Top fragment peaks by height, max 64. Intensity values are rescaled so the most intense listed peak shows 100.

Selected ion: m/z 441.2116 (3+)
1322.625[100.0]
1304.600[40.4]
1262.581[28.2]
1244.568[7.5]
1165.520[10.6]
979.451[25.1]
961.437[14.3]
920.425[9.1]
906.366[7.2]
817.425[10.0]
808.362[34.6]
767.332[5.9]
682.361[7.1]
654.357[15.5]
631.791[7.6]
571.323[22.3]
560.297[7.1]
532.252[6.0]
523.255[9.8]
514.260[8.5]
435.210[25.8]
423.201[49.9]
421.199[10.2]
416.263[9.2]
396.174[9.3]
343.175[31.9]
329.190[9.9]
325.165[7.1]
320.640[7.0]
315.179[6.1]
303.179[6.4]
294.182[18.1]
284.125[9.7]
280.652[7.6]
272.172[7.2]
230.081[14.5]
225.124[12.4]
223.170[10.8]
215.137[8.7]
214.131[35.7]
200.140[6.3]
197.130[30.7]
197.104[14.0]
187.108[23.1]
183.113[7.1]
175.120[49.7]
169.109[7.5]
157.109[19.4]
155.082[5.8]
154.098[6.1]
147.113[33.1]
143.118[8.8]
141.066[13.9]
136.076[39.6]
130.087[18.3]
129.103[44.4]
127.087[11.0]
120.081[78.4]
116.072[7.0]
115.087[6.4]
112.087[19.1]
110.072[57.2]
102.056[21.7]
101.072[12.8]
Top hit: RGEPLEADIQR with a calcium ion in place of two protons (+37.947 Da); the site is not settled (prob. 0.90)
Measured neutral mass: 1320.613 Da
Explained peaks: 175.120 -> y1 | 303.179 -> y2 | 416.263 -> y3 | 320.640 -> y5++ | 979.451 -> y8 | 1165.520 -> y10 | 214.131 -> b2 | 343.175 -> b3 | 682.361 -> b6 | 906.366 -> b8 | 157.109 -> y1-H2O | 961.437 -> y8-H2O | 197.104 -> b2-NH3 | 325.165 -> b3-H2O | 423.201 -> b4-NH3 | 315.179 -> a3 | 654.357 -> a6 | 435.210 -> prec-H2O+++ | 284.125 -> int. GEP | 101.072 -> imm. Q | 102.056 -> imm. E | 112.087 -> imm. R-NH3

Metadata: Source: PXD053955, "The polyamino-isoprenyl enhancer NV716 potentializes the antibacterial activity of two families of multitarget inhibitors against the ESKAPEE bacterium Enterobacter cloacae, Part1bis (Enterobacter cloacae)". Source species: Enterobacter cloacae. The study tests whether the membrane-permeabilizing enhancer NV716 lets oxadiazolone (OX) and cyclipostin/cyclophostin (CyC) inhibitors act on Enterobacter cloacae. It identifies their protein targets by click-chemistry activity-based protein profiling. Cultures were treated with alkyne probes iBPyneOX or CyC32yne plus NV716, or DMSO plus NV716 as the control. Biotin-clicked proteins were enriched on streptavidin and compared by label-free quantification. Experimental condition: strain: ATCC 23355; material: cell lysate; extract: streptavidin enrichment of click-labelled proteins. Digestion enzyme: trypsin. Instrument used: Q Exactive Plus. Peaks come from MaxQuant's processed lists, in which most multiply charged fragments are given as 1+.